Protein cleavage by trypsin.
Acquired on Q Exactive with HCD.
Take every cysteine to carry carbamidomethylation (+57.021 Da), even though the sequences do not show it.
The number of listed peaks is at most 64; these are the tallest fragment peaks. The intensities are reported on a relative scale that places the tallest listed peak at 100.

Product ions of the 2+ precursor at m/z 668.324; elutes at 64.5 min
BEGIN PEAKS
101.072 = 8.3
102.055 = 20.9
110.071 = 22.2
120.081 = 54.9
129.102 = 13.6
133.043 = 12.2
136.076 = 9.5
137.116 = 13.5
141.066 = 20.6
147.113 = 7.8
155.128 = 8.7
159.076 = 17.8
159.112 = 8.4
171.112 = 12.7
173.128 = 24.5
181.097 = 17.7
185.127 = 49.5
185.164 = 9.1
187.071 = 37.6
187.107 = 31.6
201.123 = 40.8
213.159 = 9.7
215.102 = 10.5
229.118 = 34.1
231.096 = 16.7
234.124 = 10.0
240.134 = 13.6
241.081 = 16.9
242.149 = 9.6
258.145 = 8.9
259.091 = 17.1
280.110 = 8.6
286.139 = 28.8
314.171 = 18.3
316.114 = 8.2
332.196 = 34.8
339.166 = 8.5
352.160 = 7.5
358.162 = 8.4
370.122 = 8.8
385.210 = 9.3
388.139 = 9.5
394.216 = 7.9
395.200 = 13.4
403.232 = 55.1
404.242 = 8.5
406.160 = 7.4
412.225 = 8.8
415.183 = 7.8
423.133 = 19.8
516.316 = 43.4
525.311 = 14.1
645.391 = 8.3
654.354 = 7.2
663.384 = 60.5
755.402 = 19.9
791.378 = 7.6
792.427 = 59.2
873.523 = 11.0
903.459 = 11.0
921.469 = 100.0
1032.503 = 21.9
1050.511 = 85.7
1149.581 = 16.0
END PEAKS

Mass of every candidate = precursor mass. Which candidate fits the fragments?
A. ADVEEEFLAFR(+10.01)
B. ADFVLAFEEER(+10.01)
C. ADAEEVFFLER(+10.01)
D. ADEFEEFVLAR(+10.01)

The answer is A. A count of matched b and y ions gives 12 for A, 5 for B, 4 for C and 4 for D.

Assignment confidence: confident
Fragment assignments:
- immonium E, 102.055
- immonium F, 120.081
- a2, 159.076
- y1, 185.127
- b2, 187.071
- internal DV-28, 187.107
- internal VE-28, 201.123
- internal DV, 215.102
- internal VE, 229.118
- internal EE-28, 231.096
- internal EE-18, 241.081
- a3, 258.145
- internal EE, 259.091
- b3, 286.139
- y2, 332.196
- internal VEE, 358.162
- y3, 403.232
- internal EEF, 406.160
- b4, 415.183
- y4, 516.316
- y5, 663.384
- y6, 792.427
- y7-18, 903.459
- y7, 921.469
- y8-18, 1032.503
- y8, 1050.511
- y9, 1149.581